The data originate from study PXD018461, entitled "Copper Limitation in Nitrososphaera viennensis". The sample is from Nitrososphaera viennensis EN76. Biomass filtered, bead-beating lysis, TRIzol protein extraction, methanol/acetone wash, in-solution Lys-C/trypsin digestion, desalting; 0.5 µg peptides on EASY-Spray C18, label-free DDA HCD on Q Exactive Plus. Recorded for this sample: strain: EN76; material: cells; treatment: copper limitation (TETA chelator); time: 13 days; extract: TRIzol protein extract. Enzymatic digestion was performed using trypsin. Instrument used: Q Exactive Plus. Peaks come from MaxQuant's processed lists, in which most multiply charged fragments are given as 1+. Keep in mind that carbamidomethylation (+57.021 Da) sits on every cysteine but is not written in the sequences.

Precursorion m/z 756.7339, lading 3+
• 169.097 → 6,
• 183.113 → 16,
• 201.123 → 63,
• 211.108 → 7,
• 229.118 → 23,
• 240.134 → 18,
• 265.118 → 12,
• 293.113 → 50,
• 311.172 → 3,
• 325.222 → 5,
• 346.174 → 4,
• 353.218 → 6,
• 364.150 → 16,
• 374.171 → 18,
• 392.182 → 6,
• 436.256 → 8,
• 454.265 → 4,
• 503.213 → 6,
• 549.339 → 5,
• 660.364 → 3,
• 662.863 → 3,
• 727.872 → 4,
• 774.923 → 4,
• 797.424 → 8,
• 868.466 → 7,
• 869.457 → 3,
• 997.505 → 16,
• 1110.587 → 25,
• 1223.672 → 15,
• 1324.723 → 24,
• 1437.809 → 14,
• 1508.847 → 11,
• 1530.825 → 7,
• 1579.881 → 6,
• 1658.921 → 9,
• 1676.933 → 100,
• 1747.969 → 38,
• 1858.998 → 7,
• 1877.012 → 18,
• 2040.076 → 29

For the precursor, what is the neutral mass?
The calculation (m/z − 1.00728) × 3 returns 2267.180 Da.

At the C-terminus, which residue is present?
Lysine (K)

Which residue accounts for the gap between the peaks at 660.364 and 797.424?
Taking the difference yields 137.060, in agreement with histidine (H), residue mass 137.059.

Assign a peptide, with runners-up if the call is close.
EVYEAPAALTIIEAHRDLEK
Posterior probability: 99%

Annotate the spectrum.
169.097 → internal-AP
201.123 → a2
211.108 → b2-H2O
229.118 → b2
240.134 → internal-APA
265.118 → internal-YE-CO
293.113 → internal-YE
311.172 → internal-APAA
353.218 → internal-PAAL
364.150 → internal-YEA
374.171 → b3-H2O
392.182 → b3
454.265 → internal-PAALT
503.213 → b4-H2O
660.364 → y5
662.863 → y11^2+
797.424 → y6
868.466 → y7
997.505 → y8
1110.587 → y9
1223.672 → y10
1324.723 → y11
1437.809 → y12
1508.847 → y13
1579.881 → y14
1658.921 → y15-H2O
1676.933 → y15
1747.969 → y16
1858.998 → y17-H2O
1877.012 → y17
2040.076 → y18

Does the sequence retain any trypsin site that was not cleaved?
The chain stayed uncut after R16, which makes 1.

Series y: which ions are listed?
y5, y6, y7, y8, y9, y10, y11, y12, y13, y14, y15, y16, y17 and y18.

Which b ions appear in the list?
b2 and b3.

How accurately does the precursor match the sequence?
Calculated m/z: 756.7339; error: 0.0 ppm.